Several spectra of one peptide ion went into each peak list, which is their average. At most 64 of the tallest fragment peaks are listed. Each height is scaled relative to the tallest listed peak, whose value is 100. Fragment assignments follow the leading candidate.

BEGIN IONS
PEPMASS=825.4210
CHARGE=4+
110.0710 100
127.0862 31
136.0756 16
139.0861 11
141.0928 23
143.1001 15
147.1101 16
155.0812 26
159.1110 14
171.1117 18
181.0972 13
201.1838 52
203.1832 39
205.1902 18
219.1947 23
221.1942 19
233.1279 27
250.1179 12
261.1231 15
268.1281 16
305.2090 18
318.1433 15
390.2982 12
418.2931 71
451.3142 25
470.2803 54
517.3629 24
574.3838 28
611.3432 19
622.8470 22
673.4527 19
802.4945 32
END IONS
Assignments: 110.0710 = imm H, 127.0862 = int(GP-CO), 136.0756 = imm Y, 155.0812 = int(GP), 233.1279 = int(PY-CO), 261.1231 = int(PY), 305.2090 = whole tag, 318.1433 = int(GPY), 390.2982 = a1, 418.2931 = b1, 451.3142 = y1, 470.2803 = b6++, 517.3629 = b2, 574.3838 = b3, 611.3432 = y2, 622.8470 = b9++, 673.4527 = b4, 802.4945 = b5
Best hit: (itraq8)-IVGVEHFTGPYVNDGQGPTSVNDC(cam)K(itraq8) - 0.90
Modified residues: an iTRAQ 8-plex tag on the N-terminus, carbamidomethylation on C24 and an iTRAQ 8-plex tag on K25 | Elemental formula: C130[13C]14H224N38[15N]2O46S | Share of listed intensity explained: 66% | Backbone bonds with an ion: 9 of 24

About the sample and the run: The sample originates from Arabidopsis thaliana. The method of fragmentation was HCD.